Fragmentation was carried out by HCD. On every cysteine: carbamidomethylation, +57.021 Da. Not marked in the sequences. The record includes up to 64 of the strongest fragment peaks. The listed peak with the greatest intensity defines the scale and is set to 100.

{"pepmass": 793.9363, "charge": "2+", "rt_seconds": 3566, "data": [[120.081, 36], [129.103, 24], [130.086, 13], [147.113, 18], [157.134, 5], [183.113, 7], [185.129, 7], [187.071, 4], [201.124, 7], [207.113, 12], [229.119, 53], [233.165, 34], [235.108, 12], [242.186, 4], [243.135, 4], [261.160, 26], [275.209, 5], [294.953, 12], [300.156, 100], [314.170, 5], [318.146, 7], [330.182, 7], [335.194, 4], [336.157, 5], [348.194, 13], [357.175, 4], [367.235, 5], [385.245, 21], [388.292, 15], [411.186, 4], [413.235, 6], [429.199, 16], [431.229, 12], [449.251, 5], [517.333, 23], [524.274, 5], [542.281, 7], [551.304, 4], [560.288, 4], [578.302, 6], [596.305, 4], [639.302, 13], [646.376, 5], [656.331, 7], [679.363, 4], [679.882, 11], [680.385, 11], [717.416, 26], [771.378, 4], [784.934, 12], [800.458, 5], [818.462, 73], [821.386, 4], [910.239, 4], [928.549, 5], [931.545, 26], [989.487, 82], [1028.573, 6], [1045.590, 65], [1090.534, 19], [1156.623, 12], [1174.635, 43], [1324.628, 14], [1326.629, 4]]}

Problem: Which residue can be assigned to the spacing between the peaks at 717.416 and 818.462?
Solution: The residue matching the gap of 101.046 is threonine (T), residue mass 101.048.

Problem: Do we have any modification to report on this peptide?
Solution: The answer is no.

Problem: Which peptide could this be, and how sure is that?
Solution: LDALENLTAEELKK
ID confidence: secure
Other candidates: none

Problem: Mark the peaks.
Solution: {"y1-H2O+": 129.103, "y1-NH3+": 130.086, "y1+": 147.113, "int AL-CO": 157.134, "int AL": 185.129, "int DA": 187.071, "a2+": 201.124, "b2+": 229.119, "int LK": 242.186, "int LE": 243.135, "y2+": 275.209, "b3+": 300.156, "int ALE": 314.170, "int LEN": 357.175, "a4+": 385.245, "y3+": 388.292, "b4+": 413.235, "int DALE": 429.199, "y4+": 517.333, "b5-H2O+": 524.274, "b5+": 542.281, "b6-NH3+": 639.302, "y5+": 646.376, "b6+": 656.331, "y12++": 679.882, "y12++ M+1": 680.385, "y6+": 717.416, "p-H2O++": 784.934, "y7-H2O+": 800.458, "y7+": 818.462, "y8+": 931.545, "y9-NH3+": 1028.573, "y9+": 1045.590, "y10-H2O+": 1156.623, "y10+": 1174.635}

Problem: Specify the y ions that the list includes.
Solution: y1, y2, y3, y4, y5, y6, y7, y8, y9, y10 and y12.

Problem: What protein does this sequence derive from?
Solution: Apoptosis-associated speck-like protein containing a CARD (PYCARD, Q9ULZ3), residues 9 to 22.

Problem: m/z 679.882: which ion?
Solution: The signal at m/z 679.882 corresponds to y12++, namely the last 12 residues (ALENLTAEELKK), charge 2+.